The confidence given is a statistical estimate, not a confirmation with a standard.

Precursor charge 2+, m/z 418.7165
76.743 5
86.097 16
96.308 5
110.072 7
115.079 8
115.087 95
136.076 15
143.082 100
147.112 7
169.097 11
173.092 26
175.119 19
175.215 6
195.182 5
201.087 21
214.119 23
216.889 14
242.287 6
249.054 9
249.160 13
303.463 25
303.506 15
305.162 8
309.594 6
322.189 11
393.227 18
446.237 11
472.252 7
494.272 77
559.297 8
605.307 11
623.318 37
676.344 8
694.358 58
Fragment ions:
175.119 → y1 +R
322.189 → y2 +F
393.227 → y3 +A
494.272 → y4 +T
623.318 → y5 +E
694.358 → y6 +A
143.082 → b2 +AA
214.119 → b3 +A
305.162 → y2-NH3
605.307 → y5-H2O
676.344 → y6-H2O
115.087 → a2
173.092 → int(TA)
201.087 → int(AE)
Candidate: AAAETAFR (confidence 0.99)
Modified residues: none; Formula: C36H57N11O12; Calculated monoisotopic mass: 835.4188 Da; Matched intensity: 72%; Stretches of unproven order: none

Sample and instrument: The sample derives from Drosophila melanogaster. Cells were separated with a subcellular protein fractionation kit with an adapted MNase step, then digested by iST with SP3. Peptides were run on nanoLC C18 with a 50-min gradient and DDA on a Q Exactive HF or Orbitrap Exploris 480. Recorded for this sample: material: cultured cells; medium: Schneider's Drosophila medium; time: 48 h. Protease: trypsin. Spectra were recorded on Q Exactive HF using HCD fragmentation.